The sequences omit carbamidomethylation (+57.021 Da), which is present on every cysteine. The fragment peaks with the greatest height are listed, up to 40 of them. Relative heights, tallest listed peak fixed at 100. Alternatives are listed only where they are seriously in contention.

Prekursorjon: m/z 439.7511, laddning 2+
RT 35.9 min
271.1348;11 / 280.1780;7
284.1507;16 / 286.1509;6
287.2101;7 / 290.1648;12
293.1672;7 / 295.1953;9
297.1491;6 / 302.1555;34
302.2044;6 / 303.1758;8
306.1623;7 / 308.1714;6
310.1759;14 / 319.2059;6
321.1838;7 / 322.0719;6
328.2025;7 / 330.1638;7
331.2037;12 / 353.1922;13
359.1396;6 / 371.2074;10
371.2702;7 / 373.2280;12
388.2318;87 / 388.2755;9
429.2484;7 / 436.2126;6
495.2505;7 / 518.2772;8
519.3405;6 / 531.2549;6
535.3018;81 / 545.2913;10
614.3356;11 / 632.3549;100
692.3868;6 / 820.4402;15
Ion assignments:
y3 331.2037
y4 388.2318
y5 535.3018
y6 632.3549
y4-NH3 371.2074
y5-NH3 518.2772
y6-NH3 2+ 308.1714
Hits: {"FVPFGVGR": 0.99}
PTMs: none; Elemental formula: C43H63N11O9; Error: +7.5 ppm; Share of listed intensity explained: 50%; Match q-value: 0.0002; Residues the ladder does not order: F1-V2, V6-R8

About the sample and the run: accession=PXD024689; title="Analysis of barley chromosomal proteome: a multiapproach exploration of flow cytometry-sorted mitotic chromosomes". The biological source of the sample is Hordeum vulgare. The sample: strain: Morex. Cleavage enzyme: trypsin. These spectra were measured on maXis.